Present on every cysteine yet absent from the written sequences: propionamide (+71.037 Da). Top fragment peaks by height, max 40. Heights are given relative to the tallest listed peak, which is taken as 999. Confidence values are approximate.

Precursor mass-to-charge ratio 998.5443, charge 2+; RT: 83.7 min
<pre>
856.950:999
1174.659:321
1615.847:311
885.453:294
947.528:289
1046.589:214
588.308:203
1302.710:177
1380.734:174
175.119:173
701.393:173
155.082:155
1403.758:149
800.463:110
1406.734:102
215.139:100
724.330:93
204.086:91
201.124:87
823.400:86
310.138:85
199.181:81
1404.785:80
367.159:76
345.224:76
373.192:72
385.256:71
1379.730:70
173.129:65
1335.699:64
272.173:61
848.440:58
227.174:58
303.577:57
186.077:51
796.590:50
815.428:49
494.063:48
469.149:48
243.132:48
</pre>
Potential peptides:
#1 LLGPPDTQGAVFVLGGEGLR | 99%
Molecular formula: C90H146N24O27; Monoisotopic mass: 1995.0789 Da; Mass error: -2.4 ppm; Cleavages seen: 13 of 19; From protein: Chronophin (PDXP, Q3ZBF9); Protein positions: 100-119; Protein's organism: Bos taurus; Observed mass: 1995.074 Da
Fragment matches:
<pre>
856.950:999 "y17²⁺"
1174.659:321 "y12"
1615.847:311 "y16"
885.453:294 "y18²⁺"
947.528:289 "y9"
1046.589:214 "y10"
588.308:203 "y6"
1302.710:177 "y13"
1380.734:174 "?"
175.119:173 "y1"
701.393:173 "y7"
155.082:155 "internal-GP"
1403.758:149 "y14"
800.463:110 "y8"
1406.734:102 "?"
215.139:100 "?"
724.330:93 "?"
204.086:91 "?"
201.124:87 "?"
823.400:86 "?"
310.138:85 "internal-PPD"
199.181:81 "a2"
1404.785:80 "?"
367.159:76 "internal-GPPD"
345.224:76 "y3"
373.192:72 "?"
385.256:71 "?"
1379.730:70 "?"
173.129:65 "?"
1335.699:64 "?"
272.173:61 "?"
848.440:58 "y17-NH3²⁺"
227.174:58 "b2"
303.577:57 "?"
186.077:51 "?"
796.590:50 "?"
815.428:49 "?"
494.063:48 "?"
469.149:48 "?"
243.132:48 "?"
</pre>

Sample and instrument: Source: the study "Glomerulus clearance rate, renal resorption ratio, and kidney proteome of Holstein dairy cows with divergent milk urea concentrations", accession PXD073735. The sample originates from Bos taurus. The protease here was trypsin. Acquisition instrument: Q Exactive HF.